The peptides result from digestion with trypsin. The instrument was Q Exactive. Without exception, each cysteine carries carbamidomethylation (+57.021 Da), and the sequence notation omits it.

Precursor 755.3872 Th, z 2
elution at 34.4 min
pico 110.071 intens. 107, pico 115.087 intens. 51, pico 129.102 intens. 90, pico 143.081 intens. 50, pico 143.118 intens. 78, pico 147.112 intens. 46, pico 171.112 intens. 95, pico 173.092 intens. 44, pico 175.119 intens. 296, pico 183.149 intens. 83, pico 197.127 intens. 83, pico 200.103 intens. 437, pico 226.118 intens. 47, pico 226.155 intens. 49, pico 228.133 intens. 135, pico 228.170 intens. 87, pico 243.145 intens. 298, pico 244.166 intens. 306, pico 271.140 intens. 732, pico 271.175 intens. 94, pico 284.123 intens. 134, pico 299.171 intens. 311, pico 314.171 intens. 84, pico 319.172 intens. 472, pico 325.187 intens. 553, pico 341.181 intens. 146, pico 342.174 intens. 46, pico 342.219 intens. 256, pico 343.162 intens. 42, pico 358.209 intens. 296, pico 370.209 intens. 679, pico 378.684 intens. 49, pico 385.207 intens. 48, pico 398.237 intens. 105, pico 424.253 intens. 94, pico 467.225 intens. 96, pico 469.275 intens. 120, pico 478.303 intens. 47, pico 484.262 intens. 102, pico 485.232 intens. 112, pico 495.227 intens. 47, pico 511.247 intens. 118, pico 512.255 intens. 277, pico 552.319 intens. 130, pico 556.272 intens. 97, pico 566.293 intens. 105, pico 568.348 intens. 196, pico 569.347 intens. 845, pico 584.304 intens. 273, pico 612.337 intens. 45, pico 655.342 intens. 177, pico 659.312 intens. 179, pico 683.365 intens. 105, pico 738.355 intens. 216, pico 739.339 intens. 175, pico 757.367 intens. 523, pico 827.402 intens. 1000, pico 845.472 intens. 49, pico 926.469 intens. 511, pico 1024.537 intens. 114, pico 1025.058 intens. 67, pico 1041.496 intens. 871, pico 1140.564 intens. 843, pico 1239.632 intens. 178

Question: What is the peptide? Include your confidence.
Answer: AAGAVVDVAPPGADGSR
Assignment confidence: 0.99

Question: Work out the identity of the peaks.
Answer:
m/z 827.402: y9
m/z 1041.496: y11
m/z 1140.564: y12
m/z 271.140: b4
m/z 370.209: b5
m/z 926.469: y10
m/z 319.172: y3
m/z 200.103: b3
m/z 299.171: int AGAV
m/z 243.145: a4
m/z 175.119: y1
m/z 584.304: b7
m/z 738.355: y8-H2O
m/z 659.312: y7
m/z 1239.632: y13
m/z 739.339: y8-NH3
m/z 228.133: int GAV
m/z 469.275: b6
m/z 566.293: b7-H2O
m/z 683.365: b8
m/z 171.112: int AV
m/z 314.171: int VVD
m/z 143.118: int AV-CO
m/z 115.087: a2
m/z 143.081: b2
m/z 378.684: y8(2+)
m/z 385.207: int AVVD
m/z 226.118: int PGA

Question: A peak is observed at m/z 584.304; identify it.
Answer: Ion b7 is the peak at m/z 584.304: the first 7 residues (AAGAVVD), charge 1+.

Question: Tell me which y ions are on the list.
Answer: y1, y3, y7, y8, y9, y10, y11, y12 and y13.